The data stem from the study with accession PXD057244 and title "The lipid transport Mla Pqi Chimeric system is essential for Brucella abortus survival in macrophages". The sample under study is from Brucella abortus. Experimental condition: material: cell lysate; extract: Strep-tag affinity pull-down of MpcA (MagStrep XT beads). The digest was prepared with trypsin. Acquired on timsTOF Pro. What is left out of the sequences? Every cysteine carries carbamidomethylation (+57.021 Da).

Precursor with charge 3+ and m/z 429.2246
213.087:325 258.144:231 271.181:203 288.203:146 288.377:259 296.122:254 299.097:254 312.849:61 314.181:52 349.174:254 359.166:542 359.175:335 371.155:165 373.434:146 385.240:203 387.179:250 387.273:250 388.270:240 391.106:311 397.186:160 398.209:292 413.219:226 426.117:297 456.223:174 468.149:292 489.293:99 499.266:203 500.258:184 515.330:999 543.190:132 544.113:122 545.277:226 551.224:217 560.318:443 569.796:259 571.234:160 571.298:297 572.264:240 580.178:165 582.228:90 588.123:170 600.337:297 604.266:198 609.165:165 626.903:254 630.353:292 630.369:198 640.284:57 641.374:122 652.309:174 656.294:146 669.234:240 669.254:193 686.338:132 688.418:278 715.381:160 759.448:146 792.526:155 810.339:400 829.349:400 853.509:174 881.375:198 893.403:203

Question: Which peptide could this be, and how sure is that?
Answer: DSRPAEDGAVIR
ID confidence: 0.98

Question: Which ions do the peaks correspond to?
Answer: 288.203 = y2 +IR, 387.273 = y3 +V, 515.330 = y5 +GA, 630.353 = y6 +D, 359.166 = b3 +DSR, 456.223 = b4 +P, 656.294 = b6 +AE, 271.181 = y2-NH3, 810.339 = b8-H2O, 881.375 = b9-H2O

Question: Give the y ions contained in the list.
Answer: y2, y3, y5 and y6.

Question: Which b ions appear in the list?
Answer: b3, b4 and b6.

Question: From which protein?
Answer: Transcriptional repressor NrdR (nrdR, Q57DY4), residues 15 to 26.